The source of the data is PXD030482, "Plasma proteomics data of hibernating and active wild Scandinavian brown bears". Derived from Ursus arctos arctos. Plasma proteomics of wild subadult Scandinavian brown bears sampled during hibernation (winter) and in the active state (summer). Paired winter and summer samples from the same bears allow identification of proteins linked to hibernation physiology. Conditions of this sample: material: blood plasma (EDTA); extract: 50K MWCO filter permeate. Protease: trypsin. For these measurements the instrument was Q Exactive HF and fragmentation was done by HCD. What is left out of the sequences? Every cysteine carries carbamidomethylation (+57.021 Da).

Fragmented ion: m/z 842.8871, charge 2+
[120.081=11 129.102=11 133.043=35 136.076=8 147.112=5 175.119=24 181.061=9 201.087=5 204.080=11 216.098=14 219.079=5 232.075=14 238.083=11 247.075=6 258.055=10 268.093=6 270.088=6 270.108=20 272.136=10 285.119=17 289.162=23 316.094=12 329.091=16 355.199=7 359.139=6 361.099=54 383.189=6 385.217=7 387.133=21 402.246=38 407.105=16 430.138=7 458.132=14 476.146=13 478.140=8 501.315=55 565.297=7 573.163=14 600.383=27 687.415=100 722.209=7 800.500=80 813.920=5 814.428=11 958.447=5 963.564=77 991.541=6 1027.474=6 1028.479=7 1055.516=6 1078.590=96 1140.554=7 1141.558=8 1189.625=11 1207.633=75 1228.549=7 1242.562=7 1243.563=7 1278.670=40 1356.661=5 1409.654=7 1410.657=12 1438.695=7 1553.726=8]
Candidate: MS[+27.9949]CAEDYLSVVLNR
Confidence in the match: 0.80
Could also be: [+27.9949]-MSCAEDYLSVVLNR [0.10]
Measured neutral mass: 1683.760 Da
Ion assignments for the first candidate:
175.119	y1
289.162	y2
402.246	y3
501.315	y4
600.383	y5
687.415	y6
800.500	y7
963.564	y8
1078.590	y9
1207.633	y10
1278.670	y11
1438.695	y12
1553.726	y13
247.075	b2
407.105	b3
478.140	b4
722.209	b6
272.136	y2-NH3
385.217	y3-NH3
1189.625	y10-H2O
219.079	a2
201.087	internal AE
204.080	internal CA-CO
232.075	internal CA
476.146	internal S[+27.9949]CAE
133.043	imm C(cam)
136.076	imm Y